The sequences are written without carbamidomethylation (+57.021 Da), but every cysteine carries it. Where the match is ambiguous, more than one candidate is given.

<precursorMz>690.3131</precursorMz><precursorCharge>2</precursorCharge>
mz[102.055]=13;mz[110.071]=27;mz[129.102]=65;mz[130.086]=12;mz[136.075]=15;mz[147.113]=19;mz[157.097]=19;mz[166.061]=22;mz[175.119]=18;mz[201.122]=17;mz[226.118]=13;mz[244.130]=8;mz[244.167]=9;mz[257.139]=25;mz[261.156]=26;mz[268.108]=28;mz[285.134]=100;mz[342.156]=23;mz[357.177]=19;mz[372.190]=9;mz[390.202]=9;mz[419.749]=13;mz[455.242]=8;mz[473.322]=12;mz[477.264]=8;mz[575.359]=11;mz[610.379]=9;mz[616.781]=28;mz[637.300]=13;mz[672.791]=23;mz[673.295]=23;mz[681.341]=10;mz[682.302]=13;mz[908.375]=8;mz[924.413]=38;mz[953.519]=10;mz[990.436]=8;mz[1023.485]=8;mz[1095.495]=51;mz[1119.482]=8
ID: FHGIQDYEENK (0.99)
Mods: none; Intensity explained: 62%; Bond coverage: 8 of 10; Protein's organism: Homo sapiens; Precursor neutral mass: 1378.612 Da
Assigned peaks:
147.113	y1
261.156	y2
390.202	y3
682.302	y5
1095.495	y9
616.781	y10++
285.134	b2
342.156	b3
455.242	b4
990.436	b8
1119.482	b9
129.102	y1-H2O
130.086	y1-NH3
244.130	y2-NH3
372.190	y3-H2O
908.375	y7-NH3
257.139	a2
357.177	internal IQD
102.055	imm(E)
110.071	imm(H)
136.075	imm(Y)

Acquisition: Taxon: Homo sapiens. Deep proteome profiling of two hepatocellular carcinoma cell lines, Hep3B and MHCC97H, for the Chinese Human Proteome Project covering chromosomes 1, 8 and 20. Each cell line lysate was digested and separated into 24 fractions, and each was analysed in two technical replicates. Recorded for this sample: run type: fraction series; strain: Hep3B; material: cells; health: hepatocellular carcinoma; method: Q Exactive, data-dependent LC-MS/MS; fraction: fraction 20. The fragments were produced by HCD.